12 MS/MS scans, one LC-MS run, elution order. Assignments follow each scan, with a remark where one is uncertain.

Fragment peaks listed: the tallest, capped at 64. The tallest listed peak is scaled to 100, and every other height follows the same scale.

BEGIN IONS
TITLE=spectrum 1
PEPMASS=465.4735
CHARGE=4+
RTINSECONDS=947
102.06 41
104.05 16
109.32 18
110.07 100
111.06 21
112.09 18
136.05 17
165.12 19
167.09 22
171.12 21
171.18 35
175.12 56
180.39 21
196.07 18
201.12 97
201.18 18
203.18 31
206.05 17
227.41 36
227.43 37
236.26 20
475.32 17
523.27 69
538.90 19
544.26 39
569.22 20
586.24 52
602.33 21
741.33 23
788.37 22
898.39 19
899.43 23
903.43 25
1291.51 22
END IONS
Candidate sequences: unidentified
Measured neutral mass: 1857.865 Da

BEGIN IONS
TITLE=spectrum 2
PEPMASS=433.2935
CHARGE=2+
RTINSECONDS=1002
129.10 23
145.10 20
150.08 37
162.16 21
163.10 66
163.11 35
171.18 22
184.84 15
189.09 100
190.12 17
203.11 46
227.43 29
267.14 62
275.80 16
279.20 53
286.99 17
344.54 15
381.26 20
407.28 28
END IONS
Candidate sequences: unknown
Measured neutral mass: 864.572 Da

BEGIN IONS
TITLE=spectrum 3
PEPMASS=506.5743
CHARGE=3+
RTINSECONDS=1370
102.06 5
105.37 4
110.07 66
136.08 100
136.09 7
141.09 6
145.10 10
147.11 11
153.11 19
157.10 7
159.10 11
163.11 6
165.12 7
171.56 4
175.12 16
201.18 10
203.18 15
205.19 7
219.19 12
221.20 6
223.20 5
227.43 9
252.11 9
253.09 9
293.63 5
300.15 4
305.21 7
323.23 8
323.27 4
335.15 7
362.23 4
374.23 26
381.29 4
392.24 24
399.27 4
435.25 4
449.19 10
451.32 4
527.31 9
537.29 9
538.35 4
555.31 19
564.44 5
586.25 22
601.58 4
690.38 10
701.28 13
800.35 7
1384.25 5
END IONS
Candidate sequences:
- [+304.2054]-SYYVDHNC[+57.0215]R (99%)
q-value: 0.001
Measured neutral mass: 1516.701 Da
Stretches of unproven order: none
Annotated peaks: {"imm(Y)": 136.08, "imm(H)": 110.07, "b1": 392.24, "y4": 586.25, "b2": 555.31, "y1": 175.12, "y5": 701.28, "y3": 449.19, "a3": 690.38, "b2-H2O": 537.29, "a2": 527.31, "int(HN)": 252.11, "int(DH)": 253.09, "cleaved tag": 305.21, "y2": 335.15, "y6": 800.35, "y4^2": 293.63}

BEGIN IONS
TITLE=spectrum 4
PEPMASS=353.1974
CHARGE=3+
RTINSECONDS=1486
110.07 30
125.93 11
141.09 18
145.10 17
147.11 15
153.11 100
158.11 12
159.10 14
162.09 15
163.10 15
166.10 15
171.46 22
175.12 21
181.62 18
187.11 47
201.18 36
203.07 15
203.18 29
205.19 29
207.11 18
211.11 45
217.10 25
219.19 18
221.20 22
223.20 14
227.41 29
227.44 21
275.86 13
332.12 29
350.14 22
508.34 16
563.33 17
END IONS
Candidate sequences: unknown
Measured neutral mass: 1056.570 Da

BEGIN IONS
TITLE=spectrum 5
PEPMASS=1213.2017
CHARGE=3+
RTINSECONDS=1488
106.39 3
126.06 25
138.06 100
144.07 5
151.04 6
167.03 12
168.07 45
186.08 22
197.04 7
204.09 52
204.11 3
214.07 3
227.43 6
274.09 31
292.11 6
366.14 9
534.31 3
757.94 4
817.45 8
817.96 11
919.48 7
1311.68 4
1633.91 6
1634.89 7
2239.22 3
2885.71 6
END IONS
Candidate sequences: no confident match
Measured neutral mass: 3636.583 Da

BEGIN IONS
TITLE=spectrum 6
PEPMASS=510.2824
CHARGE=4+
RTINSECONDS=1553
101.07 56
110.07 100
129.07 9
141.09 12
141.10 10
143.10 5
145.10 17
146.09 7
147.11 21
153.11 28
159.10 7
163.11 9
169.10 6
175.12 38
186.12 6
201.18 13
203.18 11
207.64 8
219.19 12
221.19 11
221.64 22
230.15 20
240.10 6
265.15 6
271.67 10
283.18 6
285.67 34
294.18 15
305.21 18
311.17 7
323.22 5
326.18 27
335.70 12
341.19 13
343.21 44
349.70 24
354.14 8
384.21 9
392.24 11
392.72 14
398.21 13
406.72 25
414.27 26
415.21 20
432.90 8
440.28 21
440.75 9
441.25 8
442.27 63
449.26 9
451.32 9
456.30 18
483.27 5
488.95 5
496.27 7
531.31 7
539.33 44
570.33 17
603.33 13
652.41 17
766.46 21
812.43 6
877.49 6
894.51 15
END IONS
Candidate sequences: not identified
Measured neutral mass: 2037.100 Da

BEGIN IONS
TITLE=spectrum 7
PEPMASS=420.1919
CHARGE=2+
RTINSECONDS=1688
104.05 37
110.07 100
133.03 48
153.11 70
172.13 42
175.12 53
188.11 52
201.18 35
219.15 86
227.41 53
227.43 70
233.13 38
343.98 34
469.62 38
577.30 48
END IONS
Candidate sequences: no confident match
Measured neutral mass: 838.369 Da

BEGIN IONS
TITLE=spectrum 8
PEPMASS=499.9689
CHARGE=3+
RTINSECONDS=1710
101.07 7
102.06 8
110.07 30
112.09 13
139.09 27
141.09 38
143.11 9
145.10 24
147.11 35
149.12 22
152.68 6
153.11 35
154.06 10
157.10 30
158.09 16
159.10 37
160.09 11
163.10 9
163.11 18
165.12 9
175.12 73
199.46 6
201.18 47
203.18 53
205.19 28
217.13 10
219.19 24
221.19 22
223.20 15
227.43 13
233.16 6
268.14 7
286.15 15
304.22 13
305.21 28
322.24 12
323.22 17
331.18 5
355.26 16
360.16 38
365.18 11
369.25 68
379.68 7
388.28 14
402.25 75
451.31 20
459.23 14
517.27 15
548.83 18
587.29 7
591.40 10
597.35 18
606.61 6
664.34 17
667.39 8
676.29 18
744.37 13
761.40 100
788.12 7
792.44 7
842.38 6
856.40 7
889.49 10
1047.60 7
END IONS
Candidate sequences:
- [+304.2054]-K[+304.2054]PFDVQR (95%)
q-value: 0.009
Measured neutral mass: 1496.885 Da
Stretches of unproven order: V5-Q6
Annotated peaks: {"y6": 761.40, "y3": 402.25, "y1": 175.12, "int(PFD)": 360.16, "b4^2": 548.83, "y5": 664.34, "y1-NH3": 158.09, "y4": 517.27, "y2-NH3": 286.15, "y6-NH3": 744.37, "imm(R-NH3)": 112.09, "imm(Q)": 101.07}

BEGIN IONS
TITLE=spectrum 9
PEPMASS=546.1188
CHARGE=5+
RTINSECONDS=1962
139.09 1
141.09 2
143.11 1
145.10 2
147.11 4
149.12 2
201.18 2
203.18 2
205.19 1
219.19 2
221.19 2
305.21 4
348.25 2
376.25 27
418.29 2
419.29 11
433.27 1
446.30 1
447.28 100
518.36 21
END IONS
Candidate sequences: unknown
Measured neutral mass: 2725.558 Da

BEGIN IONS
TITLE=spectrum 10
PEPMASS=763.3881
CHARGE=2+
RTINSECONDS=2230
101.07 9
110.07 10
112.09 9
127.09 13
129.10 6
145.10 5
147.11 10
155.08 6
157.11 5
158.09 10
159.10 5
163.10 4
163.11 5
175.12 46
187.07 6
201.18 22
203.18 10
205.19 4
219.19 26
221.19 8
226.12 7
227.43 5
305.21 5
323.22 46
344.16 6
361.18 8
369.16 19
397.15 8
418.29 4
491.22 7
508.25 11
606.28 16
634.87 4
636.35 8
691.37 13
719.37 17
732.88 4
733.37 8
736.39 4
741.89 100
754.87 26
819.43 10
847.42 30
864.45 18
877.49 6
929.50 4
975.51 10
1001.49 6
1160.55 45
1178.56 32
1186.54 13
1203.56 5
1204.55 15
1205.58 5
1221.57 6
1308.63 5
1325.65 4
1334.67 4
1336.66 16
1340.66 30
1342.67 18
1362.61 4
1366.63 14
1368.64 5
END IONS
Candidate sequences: not identified
Measured neutral mass: 1524.762 Da

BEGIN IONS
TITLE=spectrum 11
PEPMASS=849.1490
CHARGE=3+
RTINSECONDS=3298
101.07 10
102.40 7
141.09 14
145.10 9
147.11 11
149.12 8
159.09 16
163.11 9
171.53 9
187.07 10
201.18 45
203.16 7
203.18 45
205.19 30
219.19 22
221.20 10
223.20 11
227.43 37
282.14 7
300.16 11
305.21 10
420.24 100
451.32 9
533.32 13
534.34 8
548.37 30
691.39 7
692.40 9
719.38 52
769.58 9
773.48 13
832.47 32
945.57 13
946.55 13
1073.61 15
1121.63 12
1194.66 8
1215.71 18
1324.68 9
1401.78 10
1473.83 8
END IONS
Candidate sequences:
- [+304.2054]-DLGELLQAWGAGTRPGAPK[+304.2054] (99%)
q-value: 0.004
Measured neutral mass: 2544.425 Da
Stretches of unproven order: G3-E4, G10-R14, P15-A17
Annotated peaks: {"b1": 420.24, "b4": 719.38, "b5": 832.47, "y2": 548.37, "y10": 1215.71, "imm(W)": 159.09, "b7": 1073.61, "b6": 945.57, "y5": 773.48, "b2": 533.32, "y11": 1401.78, "int(GE)": 187.07, "imm(Q)": 101.07, "y1": 451.32, "y11-H2O^2": 692.40, "a4": 691.39}

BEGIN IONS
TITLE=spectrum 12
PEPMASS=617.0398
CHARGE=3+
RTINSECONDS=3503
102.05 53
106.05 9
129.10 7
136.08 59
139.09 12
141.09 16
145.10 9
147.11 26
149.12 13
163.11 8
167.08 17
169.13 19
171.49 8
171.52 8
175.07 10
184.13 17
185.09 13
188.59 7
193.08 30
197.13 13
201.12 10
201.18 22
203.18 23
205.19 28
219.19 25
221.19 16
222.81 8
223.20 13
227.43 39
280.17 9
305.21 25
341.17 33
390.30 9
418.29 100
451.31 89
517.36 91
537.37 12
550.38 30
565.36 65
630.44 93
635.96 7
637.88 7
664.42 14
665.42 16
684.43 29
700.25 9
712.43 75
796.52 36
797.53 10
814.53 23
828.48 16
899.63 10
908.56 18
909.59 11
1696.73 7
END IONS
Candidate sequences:
- [+304.2054]-LFFPVIYDVK[+304.2054] (98%)
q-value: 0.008
Measured neutral mass: 1848.098 Da
Stretches of unproven order: P4-D8
Annotated peaks: {"b1": 418.29, "y1": 451.31, "b3": 712.43, "b2": 565.36, "imm(Y)": 136.08, "y2": 550.38, "a3": 684.43, "cleaved tag": 305.21, "a2": 537.37, "a1": 390.30}

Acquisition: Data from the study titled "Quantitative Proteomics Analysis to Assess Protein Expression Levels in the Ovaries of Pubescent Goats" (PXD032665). Sample from Capra hircus. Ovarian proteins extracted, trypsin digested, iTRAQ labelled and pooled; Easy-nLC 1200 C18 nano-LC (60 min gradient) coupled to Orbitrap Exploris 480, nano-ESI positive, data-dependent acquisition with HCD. Conditions of this sample: strain: Anhui white goat; material: ovary; itraq mix: prepubertal and pubertal ovaries. The peptides come from proteins digested with trypsin.